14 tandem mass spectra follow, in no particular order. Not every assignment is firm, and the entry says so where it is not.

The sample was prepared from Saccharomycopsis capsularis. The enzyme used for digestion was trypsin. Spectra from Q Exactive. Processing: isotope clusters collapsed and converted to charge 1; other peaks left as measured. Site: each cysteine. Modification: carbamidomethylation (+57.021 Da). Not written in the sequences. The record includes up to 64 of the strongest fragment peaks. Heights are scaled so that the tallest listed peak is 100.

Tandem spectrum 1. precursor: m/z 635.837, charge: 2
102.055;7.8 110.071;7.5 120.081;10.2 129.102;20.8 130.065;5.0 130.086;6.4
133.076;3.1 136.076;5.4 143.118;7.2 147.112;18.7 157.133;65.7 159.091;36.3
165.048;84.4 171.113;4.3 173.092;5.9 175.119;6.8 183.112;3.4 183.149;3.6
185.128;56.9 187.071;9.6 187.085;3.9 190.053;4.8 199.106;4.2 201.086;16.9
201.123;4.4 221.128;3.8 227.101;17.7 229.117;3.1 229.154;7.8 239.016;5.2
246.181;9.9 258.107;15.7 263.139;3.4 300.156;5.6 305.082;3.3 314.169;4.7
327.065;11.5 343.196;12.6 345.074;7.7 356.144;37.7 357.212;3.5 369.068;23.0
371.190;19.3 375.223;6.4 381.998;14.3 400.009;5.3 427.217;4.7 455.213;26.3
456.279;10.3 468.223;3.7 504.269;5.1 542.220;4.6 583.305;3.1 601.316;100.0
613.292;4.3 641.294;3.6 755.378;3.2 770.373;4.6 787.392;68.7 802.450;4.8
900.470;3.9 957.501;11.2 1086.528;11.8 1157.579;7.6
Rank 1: not identified

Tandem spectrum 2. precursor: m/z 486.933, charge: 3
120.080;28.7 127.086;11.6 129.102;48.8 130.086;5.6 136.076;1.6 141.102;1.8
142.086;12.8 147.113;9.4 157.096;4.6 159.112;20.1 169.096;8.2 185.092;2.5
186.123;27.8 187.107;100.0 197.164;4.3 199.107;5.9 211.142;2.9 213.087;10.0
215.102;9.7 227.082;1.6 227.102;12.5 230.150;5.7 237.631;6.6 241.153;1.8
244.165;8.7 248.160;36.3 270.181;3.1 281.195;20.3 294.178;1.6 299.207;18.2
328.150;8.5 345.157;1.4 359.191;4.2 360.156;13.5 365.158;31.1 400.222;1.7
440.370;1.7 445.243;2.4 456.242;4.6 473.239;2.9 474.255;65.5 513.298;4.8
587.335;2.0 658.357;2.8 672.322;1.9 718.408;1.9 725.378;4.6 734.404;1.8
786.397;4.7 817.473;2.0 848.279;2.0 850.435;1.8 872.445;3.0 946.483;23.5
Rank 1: no confident match

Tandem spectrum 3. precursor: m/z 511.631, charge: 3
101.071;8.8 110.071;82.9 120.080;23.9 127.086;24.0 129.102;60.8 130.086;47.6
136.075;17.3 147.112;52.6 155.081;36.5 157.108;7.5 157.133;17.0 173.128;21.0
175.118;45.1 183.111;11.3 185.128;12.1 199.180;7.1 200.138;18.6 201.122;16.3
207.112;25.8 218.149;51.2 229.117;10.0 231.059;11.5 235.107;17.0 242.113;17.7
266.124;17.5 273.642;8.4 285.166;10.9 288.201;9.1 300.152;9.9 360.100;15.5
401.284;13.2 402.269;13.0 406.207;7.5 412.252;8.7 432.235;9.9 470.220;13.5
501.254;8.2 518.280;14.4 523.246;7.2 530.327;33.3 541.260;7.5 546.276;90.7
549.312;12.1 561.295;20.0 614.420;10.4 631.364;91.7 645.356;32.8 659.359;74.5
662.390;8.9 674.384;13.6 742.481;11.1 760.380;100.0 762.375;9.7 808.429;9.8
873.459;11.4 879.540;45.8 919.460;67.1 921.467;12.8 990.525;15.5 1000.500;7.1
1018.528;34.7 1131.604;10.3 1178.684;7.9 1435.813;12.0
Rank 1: RQFNLIKDDLLR isolated at M+2 (confidence 99%)
Fragment ions: 175.118 = y1; 288.201 = y2; 401.284 = y3; 285.166 = b2; 432.235 = b3; 546.276 = b4; 273.642 = b4(2+); 659.359 = b5; 157.108 = y1-H2O; 518.280 = a4; 631.364 = a5; 101.071 = immonium Q; 120.080 = immonium F

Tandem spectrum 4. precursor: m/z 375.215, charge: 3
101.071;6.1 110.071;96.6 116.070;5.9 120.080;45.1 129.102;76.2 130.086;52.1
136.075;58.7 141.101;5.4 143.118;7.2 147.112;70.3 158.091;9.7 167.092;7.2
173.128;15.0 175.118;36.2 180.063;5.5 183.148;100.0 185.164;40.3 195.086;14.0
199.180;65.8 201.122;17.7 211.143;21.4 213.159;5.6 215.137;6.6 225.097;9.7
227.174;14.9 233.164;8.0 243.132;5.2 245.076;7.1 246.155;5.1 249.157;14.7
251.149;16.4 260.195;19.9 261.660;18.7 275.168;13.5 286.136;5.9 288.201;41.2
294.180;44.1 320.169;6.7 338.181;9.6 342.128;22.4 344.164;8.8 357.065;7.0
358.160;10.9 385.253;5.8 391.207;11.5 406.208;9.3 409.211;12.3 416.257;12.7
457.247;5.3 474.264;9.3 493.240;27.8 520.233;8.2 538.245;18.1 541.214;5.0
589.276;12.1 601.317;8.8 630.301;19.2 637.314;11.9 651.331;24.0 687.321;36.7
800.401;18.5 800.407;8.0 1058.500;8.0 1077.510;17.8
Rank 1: PIIIGHSMGAK (confidence 99%)
Fragment ions: 147.112 = y1; 275.168 = y3; 406.208 = y4; 493.240 = y5; 630.301 = y6; 687.321 = y7; 344.164 = y7(2+); 800.407 = y8; 457.247 = y9(2+); 211.143 = b2; 129.102 = y1-H2O; 130.086 = y1-NH3; 201.122 = y2-NH3; 183.148 = a2; 110.071 = immonium H

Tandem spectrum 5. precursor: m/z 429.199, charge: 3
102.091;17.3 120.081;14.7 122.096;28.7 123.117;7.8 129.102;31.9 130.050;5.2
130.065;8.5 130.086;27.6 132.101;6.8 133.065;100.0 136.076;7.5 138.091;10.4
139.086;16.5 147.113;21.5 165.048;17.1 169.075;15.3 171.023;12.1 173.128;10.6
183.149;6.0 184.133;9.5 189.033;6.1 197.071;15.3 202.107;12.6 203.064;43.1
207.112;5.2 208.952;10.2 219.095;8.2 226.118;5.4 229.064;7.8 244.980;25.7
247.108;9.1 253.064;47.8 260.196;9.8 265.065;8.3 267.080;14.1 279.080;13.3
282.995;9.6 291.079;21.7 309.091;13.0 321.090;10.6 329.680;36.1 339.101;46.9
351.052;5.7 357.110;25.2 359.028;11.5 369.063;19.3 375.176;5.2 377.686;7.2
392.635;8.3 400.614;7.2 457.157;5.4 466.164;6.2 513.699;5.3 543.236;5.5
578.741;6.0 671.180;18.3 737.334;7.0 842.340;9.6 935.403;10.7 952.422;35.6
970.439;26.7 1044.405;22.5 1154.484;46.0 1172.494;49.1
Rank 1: LSDSEVDELLK with a calcium ion in place of two protons (+37.947 Da) (unlocalised) (confidence 90%)
Fragment ions: 147.113 = y1; 260.196 = y2; 377.686 = y6(2+); 970.439 = y8; 543.236 = y9(2+); 1172.494 = y10; 129.102 = y1-H2O; 130.086 = y1-NH3; 737.334 = y6-NH3; 952.422 = y8-H2O; 1154.484 = y10-H2O; 173.128 = a2

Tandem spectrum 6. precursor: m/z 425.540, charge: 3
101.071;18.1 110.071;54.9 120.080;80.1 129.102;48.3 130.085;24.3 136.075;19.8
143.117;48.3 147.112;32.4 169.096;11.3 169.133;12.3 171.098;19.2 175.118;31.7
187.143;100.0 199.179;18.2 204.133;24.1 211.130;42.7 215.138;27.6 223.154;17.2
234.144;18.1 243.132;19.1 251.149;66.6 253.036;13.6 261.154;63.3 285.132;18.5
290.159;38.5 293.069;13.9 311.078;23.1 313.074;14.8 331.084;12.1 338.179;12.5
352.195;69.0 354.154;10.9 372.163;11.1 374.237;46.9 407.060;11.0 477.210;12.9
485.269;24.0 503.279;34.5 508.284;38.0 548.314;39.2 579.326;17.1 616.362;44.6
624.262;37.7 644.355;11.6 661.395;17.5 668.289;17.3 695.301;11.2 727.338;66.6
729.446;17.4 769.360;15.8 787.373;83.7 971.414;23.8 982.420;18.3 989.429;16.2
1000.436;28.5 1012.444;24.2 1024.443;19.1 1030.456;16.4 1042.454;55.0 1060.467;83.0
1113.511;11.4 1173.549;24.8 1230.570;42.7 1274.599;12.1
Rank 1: TIASDGIAGLYR plus a calcium ion in place of two protons (+37.947 Da), site not determined (confidence 90%)
Fragment ions: 175.118 = y1; 338.179 = y2; 508.284 = y4; 579.326 = y5; 989.429 = y9; 1060.467 = y10; 1173.549 = y11; 215.138 = b2; 971.414 = y9-H2O; 1042.454 = y10-H2O; 187.143 = a2; 1274.599 = precursor; 136.075 = immonium Y

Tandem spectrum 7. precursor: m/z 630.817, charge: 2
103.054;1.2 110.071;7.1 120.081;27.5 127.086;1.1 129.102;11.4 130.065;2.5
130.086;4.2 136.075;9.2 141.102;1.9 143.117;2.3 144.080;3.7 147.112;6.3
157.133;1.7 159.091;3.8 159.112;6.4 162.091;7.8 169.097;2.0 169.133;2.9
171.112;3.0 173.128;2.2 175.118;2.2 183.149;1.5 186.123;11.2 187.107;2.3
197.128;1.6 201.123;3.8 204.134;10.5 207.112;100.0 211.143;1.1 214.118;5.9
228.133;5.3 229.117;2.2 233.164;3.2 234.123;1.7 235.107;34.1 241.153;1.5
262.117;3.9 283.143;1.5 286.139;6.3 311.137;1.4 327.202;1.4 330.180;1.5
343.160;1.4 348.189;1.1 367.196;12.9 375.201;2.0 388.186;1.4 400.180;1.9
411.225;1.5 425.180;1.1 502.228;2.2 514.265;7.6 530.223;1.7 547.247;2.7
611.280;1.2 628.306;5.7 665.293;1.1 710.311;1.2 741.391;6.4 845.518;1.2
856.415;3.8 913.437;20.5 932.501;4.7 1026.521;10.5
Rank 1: SFLGDLNFYGK (confidence 99%)
Fragment ions: 147.112 = y1; 204.134 = y2; 367.196 = y3; 514.265 = y4; 628.306 = y5; 741.391 = y6; 856.415 = y7; 913.437 = y8; 1026.521 = y9; 235.107 = b2; 348.189 = b3; 129.102 = y1-H2O; 130.086 = y1-NH3; 186.123 = y2-H2O; 187.107 = y2-NH3; 611.280 = y5-NH3; 330.180 = b3-H2O; 502.228 = b5-H2O; 207.112 = a2; 143.117 = LG-CO internal; 171.112 = LG internal; 201.123 = DL-CO internal; 228.133 = LN internal; 229.117 = DL internal; 234.123 = NF-CO internal; 262.117 = NF internal; 283.143 = FY-CO internal; 286.139 = LGD internal; 311.137 = FY internal; 343.160 = DLN internal; 375.201 = LNF internal; 400.180 = GDLN internal; 425.180 = NFY internal; 120.081 = immonium F; 136.075 = immonium Y

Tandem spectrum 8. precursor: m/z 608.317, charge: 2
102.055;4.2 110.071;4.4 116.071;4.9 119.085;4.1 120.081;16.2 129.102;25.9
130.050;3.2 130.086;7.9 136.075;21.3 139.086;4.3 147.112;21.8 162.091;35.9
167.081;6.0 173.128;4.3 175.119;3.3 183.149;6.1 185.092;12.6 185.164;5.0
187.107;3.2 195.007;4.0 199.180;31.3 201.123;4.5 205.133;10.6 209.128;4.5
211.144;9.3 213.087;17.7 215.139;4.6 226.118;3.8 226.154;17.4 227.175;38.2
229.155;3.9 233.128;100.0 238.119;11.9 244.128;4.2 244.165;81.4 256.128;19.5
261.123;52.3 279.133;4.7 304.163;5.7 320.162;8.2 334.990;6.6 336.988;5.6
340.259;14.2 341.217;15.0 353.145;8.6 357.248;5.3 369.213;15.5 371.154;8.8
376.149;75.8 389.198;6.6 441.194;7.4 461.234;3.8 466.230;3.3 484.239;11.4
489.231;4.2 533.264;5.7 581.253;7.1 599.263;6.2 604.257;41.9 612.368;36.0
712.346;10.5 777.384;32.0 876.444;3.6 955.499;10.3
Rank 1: [Delta:H(2)C(2)]-YADLDPSALPK (confidence 90%)
Fragment ions: 147.112 = y1; 244.165 = y2; 357.248 = y3; 612.368 = y6; 955.499 = y9; 261.123 = b2; 376.149 = b3; 489.231 = b4; 604.257 = b5; 129.102 = y1-H2O; 130.086 = y1-NH3; 226.154 = y2-H2O; 162.091 = a1; 233.128 = a2; 461.234 = a4; 167.081 = PS-H2O internal; 183.149 = LP-CO internal; 185.092 = PS internal; 211.144 = LP internal; 213.087 = DP internal; 238.119 = PSA-H2O internal; 256.128 = PSA internal; 369.213 = PSAL internal; 371.154 = DPSA internal; 441.194 = DLDP internal; 136.075 = immonium Y

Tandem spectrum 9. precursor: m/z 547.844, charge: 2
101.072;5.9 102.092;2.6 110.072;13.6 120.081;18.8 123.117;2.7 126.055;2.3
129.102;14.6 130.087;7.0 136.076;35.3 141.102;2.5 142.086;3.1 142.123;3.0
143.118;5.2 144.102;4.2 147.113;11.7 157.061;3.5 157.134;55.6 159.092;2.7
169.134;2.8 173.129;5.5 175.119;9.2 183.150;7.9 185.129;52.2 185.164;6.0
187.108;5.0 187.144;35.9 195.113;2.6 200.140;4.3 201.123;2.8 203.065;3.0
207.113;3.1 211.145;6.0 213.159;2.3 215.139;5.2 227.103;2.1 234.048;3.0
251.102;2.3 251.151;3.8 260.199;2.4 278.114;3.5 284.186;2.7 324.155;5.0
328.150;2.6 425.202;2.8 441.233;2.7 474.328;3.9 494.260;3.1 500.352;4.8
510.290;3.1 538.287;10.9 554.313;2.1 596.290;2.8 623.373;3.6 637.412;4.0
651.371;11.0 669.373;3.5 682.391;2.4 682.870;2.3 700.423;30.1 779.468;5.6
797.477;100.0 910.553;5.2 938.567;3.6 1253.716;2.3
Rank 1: AILPPETLLK (confidence 99%)
Fragment ions: 147.113 = y1; 260.199 = y2; 474.328 = y4; 700.423 = y6; 797.477 = y7; 910.553 = y8; 185.129 = b2; 129.102 = y1-H2O; 130.087 = y1-NH3; 779.468 = y7-H2O; 157.134 = a2; 183.150 = LP-CO internal; 187.144 = TL-CO internal; 195.113 = PP internal; 211.145 = LP internal; 215.139 = TL internal; 227.103 = PE internal; 324.155 = PPE internal; 328.150 = PET internal; 425.202 = PPET internal; 441.233 = PETL internal; 538.287 = PPETL internal; 651.371 = PPETLL internal

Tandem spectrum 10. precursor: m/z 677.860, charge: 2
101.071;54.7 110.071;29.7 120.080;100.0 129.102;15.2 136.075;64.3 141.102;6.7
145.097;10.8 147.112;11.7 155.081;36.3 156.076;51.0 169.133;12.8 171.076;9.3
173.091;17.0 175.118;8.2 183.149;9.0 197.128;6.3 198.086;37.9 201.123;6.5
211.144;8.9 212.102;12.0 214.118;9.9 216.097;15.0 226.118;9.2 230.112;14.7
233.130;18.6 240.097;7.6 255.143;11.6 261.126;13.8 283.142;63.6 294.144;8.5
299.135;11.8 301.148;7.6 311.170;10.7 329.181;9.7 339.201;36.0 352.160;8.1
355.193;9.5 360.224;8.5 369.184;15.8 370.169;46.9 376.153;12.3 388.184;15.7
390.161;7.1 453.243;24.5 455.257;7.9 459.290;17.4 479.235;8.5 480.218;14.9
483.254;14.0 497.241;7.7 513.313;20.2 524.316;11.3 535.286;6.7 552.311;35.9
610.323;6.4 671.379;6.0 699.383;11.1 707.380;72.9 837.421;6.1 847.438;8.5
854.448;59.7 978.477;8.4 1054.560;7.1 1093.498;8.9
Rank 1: ATQSIFPLQNVH (confidence 99%)
Fragment ions: 156.076 = y1; 255.143 = y2; 369.184 = y3; 497.241 = y4; 610.323 = y5; 707.380 = y6; 854.448 = y7; 1054.560 = y9; 173.091 = b2; 301.148 = b3; 388.184 = b4; 352.160 = y3-NH3; 479.235 = y4-H2O; 480.218 = y4-NH3; 837.421 = y7-NH3; 155.081 = b2-H2O; 283.142 = b3-H2O; 370.169 = b4-H2O; 483.254 = b5-H2O; 145.097 = a2; 183.149 = PL-CO internal; 198.086 = QS-H2O internal; 201.123 = SI internal; 211.144 = PL internal; 212.102 = TQ-H2O internal; 214.118 = NV internal; 216.097 = QS internal; 230.112 = TQ internal; 311.170 = QSI-H2O internal; 329.181 = QSI internal; 339.201 = PLQ internal; 453.243 = PLQN internal; 455.257 = LQNV internal; 552.311 = PLQNV internal; 101.071 = immonium Q; 110.071 = immonium H; 120.080 = immonium F

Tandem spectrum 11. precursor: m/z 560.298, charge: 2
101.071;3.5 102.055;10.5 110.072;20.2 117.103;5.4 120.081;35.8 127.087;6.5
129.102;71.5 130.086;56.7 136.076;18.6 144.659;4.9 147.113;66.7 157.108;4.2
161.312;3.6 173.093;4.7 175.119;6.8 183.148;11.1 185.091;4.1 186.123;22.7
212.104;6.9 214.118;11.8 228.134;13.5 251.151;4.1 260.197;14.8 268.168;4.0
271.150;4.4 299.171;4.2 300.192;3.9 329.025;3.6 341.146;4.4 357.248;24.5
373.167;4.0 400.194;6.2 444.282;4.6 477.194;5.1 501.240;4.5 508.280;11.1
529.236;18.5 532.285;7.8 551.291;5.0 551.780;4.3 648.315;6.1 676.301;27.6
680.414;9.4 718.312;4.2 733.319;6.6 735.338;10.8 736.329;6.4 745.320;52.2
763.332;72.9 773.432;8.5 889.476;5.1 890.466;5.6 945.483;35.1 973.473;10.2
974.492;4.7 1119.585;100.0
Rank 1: RNEEFSPLK (confidence 90%)
Fragment ions: 147.113 = y1; 260.197 = y2; 357.248 = y3; 444.282 = y4; 271.150 = b2; 400.194 = b3; 529.236 = b4; 676.301 = b5; 763.332 = b6; 973.473 = b8; 129.102 = y1-H2O; 130.086 = y1-NH3; 745.320 = b6-H2O; 373.167 = b6-H2O(2+); 501.240 = a4; 735.338 = a6; 945.483 = a8; 551.291 = precursor-H2O(2+); 551.780 = precursor-NH3(2+); 185.091 = SP internal; 102.055 = immonium E; 120.081 = immonium F

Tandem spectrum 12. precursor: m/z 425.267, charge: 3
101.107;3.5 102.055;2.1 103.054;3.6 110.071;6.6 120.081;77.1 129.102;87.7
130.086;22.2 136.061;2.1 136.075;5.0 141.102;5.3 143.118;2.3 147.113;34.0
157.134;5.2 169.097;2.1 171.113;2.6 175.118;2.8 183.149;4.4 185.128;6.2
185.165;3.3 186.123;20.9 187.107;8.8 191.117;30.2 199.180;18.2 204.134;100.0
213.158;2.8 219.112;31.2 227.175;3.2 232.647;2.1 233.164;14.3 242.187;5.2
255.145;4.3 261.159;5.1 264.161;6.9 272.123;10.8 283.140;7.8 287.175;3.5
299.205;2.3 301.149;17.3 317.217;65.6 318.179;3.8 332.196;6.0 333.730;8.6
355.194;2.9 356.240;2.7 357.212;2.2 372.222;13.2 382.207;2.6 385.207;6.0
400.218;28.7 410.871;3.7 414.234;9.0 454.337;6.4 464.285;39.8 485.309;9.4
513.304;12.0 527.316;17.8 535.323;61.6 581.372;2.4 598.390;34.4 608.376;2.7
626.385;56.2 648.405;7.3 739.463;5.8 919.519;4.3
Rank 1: unknown

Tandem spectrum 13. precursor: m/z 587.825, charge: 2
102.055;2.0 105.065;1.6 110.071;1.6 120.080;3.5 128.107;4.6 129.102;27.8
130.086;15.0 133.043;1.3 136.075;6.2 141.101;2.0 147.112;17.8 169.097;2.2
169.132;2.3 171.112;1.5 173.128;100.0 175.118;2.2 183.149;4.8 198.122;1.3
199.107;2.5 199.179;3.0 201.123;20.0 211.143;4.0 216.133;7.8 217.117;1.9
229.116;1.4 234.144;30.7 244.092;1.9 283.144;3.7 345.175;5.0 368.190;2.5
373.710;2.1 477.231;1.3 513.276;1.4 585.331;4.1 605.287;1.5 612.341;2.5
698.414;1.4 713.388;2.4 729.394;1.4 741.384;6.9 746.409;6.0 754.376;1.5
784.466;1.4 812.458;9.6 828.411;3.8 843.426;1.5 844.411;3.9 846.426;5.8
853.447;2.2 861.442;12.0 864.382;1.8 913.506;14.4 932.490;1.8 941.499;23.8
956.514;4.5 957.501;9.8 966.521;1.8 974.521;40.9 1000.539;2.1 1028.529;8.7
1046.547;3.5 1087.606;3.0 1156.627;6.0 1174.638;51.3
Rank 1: no peptide assigned

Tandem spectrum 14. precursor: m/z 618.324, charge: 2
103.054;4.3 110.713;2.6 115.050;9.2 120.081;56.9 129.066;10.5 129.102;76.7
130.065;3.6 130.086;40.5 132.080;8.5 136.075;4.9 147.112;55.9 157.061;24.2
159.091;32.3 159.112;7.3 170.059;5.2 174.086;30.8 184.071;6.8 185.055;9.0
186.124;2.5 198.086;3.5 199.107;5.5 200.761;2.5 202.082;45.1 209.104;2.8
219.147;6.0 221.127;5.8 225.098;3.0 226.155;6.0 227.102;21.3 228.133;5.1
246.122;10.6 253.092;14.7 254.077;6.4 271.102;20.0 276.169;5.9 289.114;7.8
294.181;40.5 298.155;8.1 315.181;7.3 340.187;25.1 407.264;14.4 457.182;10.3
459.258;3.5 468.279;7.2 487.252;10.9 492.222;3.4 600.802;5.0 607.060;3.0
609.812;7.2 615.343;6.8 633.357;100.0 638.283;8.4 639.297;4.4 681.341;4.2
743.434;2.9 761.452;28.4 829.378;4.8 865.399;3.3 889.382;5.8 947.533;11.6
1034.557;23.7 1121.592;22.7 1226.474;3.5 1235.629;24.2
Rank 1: not identified